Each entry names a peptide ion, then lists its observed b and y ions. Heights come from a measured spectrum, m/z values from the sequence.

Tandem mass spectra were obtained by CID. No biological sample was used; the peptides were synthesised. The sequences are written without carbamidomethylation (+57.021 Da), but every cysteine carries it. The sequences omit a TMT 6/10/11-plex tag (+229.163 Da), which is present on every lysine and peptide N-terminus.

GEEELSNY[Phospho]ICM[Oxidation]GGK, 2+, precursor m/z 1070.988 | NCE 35
376.2757 1.00 y1
416.2343 0.15 b2
433.2972 0.10 y2
490.3187 0.15 y3
545.2769 0.24 b3
577.2529 0.03 y7++
634.2743 0.03 y8++
637.3541 0.11 y4
674.3195 0.49 b4
677.7903 0.04 y9++
734.3323 0.70 y10++
787.4035 0.45 b5
797.3847 0.24 y5
798.8536 0.36 y11++
863.3749 0.07 y12++
874.4355 0.19 b6
910.4688 0.17 y6
988.4785 0.22 b7
1153.4984 0.10 y7
1231.5082 0.14 b8
1267.5414 0.10 y8
1344.5922 0.17 b9
1354.5734 0.24 y9
1467.6575 0.13 y10
1504.6228 0.05 b10
1596.7001 0.02 y11
1651.6582 0.05 b11
1708.6797 0.06 b12
1725.7427 0.04 y12
1765.7012 0.19 b13
1854.7853 0.04 y13

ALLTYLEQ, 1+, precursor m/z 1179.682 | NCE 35
414.2914 0.10 b2
527.3754 0.16 b3
628.4232 0.24 b4
791.4865 0.40 b5
879.4822 0.01 y7
904.5705 0.65 b6
1033.6132 1.00 b7

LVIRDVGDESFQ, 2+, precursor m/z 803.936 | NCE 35
294.1448 0.02 y2
343.2543 0.06 b1
442.3227 0.06 b2
463.3052 0.02 b6++
491.8160 0.03 b7++
549.3295 1.00 b8++
555.4067 0.05 b3
613.8508 0.22 b9++
657.3668 0.21 b10++
711.5079 0.03 b4
730.9009 0.37 b11++
781.3363 0.17 y7
826.5348 0.19 b5
925.6032 0.04 b6
982.6247 0.02 b7
1052.4644 0.04 y9
1097.6516 0.10 b8
1165.5483 0.06 y10
1226.6942 0.04 b9
1264.6168 0.10 y11
1313.7262 0.06 b10
1460.7947 0.06 b11

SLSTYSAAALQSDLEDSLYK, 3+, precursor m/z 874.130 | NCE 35
376.2757 0.63 y1
430.2863 0.05 b2
492.2660 0.02 y6++
517.3184 0.05 b3
539.3391 1.00 y2
548.8080 0.02 y7++
618.3660 0.06 b4
649.8375 0.02 y9++
652.4232 0.19 y3
713.8668 0.02 y10++
739.4551 0.18 y4
770.4088 0.04 y11++
781.4293 0.20 b5
841.4459 0.06 y13++
854.4821 0.27 y5
939.4985 0.16 b7
983.5247 0.21 y6
1002.0121 0.02 y16++
1010.5356 0.29 b8
1052.5360 0.03 y17++
1081.5728 0.37 b9
1096.0520 0.01 y18++
1096.6088 0.09 y7
1194.6567 0.32 b10
1211.6357 0.08 y8
1298.6677 0.08 y9
1322.7153 0.16 b11
1409.7474 0.03 b12
1426.7263 0.04 y10
1524.7743 0.02 b13
1637.8584 0.02 b14

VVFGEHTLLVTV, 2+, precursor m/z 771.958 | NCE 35
428.3070 0.01 b2
449.7528 0.02 b6++
484.7742 0.01 y9++
500.2767 0.13 b7++
556.8187 0.40 b8++
558.3084 0.02 y10++
607.8426 0.01 y11++
613.3608 0.88 b9++
662.8950 1.00 b10++
713.4188 0.43 b11++
761.4395 0.02 b5
898.4984 0.03 b6
999.5461 0.02 b7
1112.6301 0.03 b8
1225.7142 0.02 b9

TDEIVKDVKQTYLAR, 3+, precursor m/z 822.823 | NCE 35
331.2179 0.04 b1
359.2401 0.05 y3
446.2448 0.28 b2
522.3035 0.04 y4
554.8375 0.04 y7++
572.8525 0.09 b6++
575.2874 0.14 b3
604.3716 1.00 y8++
623.3511 0.07 y5
630.3660 0.38 b7++
661.8851 0.07 y9++
679.9002 0.11 b8++
688.3715 0.12 b4
751.4097 0.09 y6
787.4399 0.08 b5
840.5141 0.12 y10++
858.5292 0.08 b9++
890.0483 0.08 y11++
922.5585 0.08 b10++
946.5903 0.20 y12++
973.0823 0.04 b11++
1011.1116 0.59 y13++
1054.6140 0.09 b12++
1068.6251 0.16 y14++
1108.6676 0.05 y7
1111.1560 0.24 b13++
1144.6978 0.04 b6
1146.6746 0.55 b14++
1207.7361 0.25 y8
1259.7247 0.41 b7
1322.7629 0.04 y9
1358.7932 0.05 b8

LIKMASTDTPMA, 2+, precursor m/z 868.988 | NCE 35
318.1482 0.05 y3
343.2543 0.02 b1
419.1959 0.01 y4
456.3383 0.01 b2
551.8566 0.03 b6++
602.3804 0.04 b7++
659.8939 1.00 b8++
710.4177 0.45 b9++
722.3026 0.01 y7
758.9441 0.08 b10++
813.5963 0.28 b3
824.4644 0.29 b11++
944.6367 0.02 b4
1015.6738 0.05 b5
1102.7058 0.02 b6
1203.7535 0.01 b7
1281.6381 0.02 y10
1318.7805 0.08 b8
1394.7220 0.02 y11
1419.8281 0.12 b9

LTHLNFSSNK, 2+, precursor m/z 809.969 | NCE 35
343.2543 0.37 b1
376.2757 0.27 y1
404.7476 0.02 b5++
444.3019 0.42 b2
463.2507 0.03 y6++
478.2818 0.02 b6++
490.3187 0.10 y2
565.3138 0.04 b8++
577.3507 0.21 y3
581.3608 0.67 b3
588.3221 0.18 y8++
622.3353 0.03 b9++
638.8460 0.19 y9++
664.3827 0.50 y4
694.4449 0.49 b4
811.4511 0.05 y5
925.4941 1.00 y6
955.5563 0.27 b6
1038.5781 0.59 y7
1042.5883 0.07 b7
1129.6204 0.07 b8
1175.6371 0.46 y8
1243.6632 0.20 b9
1276.6847 0.57 y9

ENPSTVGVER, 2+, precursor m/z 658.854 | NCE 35
304.1616 0.02 y2
359.2128 0.44 b1
403.2299 0.02 y3
460.2514 0.11 y4
473.2557 0.60 b2
559.3198 0.10 y5
570.3085 0.06 b3
747.3995 0.07 y7
758.3882 0.24 b5
844.4523 1.00 y8
857.4566 0.33 b6
914.4781 0.36 b7
958.4952 0.70 y9
1013.5465 0.32 b8
1142.5891 0.59 b9